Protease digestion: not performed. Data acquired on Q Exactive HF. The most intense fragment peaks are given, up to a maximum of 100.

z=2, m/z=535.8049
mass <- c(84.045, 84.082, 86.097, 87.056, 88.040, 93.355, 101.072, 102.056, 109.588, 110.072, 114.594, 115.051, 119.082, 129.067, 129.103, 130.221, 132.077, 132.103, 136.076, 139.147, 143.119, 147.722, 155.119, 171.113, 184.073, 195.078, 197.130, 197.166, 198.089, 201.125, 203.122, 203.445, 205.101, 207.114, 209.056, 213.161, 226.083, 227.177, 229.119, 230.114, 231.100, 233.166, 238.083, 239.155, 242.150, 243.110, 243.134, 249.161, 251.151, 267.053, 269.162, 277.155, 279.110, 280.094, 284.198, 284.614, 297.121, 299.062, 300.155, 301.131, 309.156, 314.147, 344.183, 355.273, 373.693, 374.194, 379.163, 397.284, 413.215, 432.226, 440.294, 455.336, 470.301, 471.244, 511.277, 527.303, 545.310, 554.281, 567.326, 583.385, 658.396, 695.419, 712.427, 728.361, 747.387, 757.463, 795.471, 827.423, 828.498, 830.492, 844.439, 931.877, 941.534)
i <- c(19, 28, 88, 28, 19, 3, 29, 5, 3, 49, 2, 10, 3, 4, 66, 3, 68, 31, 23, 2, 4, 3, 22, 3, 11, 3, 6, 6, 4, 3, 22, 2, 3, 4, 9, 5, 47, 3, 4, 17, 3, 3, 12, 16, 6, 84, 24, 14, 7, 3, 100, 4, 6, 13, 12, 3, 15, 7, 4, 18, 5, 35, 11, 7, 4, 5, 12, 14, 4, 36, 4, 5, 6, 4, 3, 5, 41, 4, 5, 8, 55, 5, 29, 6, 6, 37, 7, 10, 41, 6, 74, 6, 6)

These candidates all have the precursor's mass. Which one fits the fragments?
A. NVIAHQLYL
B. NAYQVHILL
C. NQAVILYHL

NQAVILYHL (C). b and y ions matched to peaks: 1 for A, 1 for B and 10 for C.

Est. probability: 99%
What each peak is:
269.162: y2
86.097: imm. L/I
243.110: b2
658.396: y5
110.072: imm. H
226.083: b2-NH3
828.498: y7
545.310: y4
757.463: y6
432.226: y3
314.147: b3
132.103: y1
101.072: imm. Q
87.056: a1
136.076: imm. Y
84.045: imm. Q-NH3
301.131: internal YH
297.121: b3-NH3
397.284: internal AVIL
249.161: internal LY-CO
284.198: internal AVI
251.151: y2-H2O
527.303: y4-H2O
213.161: internal VI
413.215: b4
277.155: internal LY
143.119: internal AV-CO
227.177: internal IL
171.113: internal AV